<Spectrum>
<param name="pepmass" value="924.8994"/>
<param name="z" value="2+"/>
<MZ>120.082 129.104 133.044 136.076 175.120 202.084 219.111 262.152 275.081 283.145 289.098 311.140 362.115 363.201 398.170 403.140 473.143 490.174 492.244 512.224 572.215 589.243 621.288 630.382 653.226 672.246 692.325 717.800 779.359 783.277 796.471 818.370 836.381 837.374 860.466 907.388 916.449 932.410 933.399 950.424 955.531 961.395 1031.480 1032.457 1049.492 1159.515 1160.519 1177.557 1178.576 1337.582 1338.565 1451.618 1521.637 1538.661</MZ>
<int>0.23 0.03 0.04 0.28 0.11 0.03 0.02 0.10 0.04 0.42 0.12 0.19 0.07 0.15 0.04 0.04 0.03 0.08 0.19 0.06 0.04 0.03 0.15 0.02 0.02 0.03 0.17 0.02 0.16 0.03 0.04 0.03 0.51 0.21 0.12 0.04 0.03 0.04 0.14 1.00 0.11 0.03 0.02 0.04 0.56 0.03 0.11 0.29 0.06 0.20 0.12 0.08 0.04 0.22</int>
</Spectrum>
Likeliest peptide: FYSNC(cam)QVNGSAEETSR (very high, 99%)
Modified residues: carbamidomethylation on C5 | Chemical formula: C75H113N23O30S | Precursor error: +5.3 ppm | Intensity explained: 85% | Cleavages seen: 14 of 15 | Residues whose order the peaks leave open: F1-Y2
Annotation: 120.08 (Imm-F) | 133.04 (Imm-C(cam)) | 136.08 (Imm-Y) | 175.12 (y1) | 202.08 (int SN) | 262.15 (y2) | 275.08 (int NC(cam)) | 283.15 (a2) | 289.10 (int C(cam)Q) | 311.14 (b2) | 362.12 (int SNC(cam)) | 363.20 (y3) | 398.17 (b3) | 403.14 (int NC(cam)Q) | 490.17 (int SNC(cam)Q) | 492.24 (y4) | 621.29 (y5) | 672.25 (b5) | 692.33 (y6) | 717.80 (y13-NH3²⁺) | 779.36 (y7) | 783.28 (b6-NH3) | 818.37 (y8-H2O) | 836.38 (y8) | 932.41 (y9-H2O) | 933.40 (y9-NH3) | 950.42 (y9) | 1031.48 (y10-H2O) | 1032.46 (y10-NH3) | 1049.49 (y10) | 1160.52 (y11-NH3) | 1177.56 (y11) | 1337.58 (y12) | 1451.62 (y13) | 1521.64 (y14-NH3) | 1538.66 (y14)

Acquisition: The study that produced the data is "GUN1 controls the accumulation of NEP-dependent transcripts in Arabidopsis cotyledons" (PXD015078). This sample is of Arabidopsis thaliana origin. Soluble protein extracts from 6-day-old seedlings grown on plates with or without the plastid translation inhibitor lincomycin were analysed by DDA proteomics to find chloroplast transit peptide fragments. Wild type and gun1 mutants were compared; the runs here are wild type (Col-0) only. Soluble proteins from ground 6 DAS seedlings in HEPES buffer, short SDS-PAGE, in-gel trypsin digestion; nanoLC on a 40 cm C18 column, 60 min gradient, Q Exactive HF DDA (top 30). The digesting enzyme was trypsin.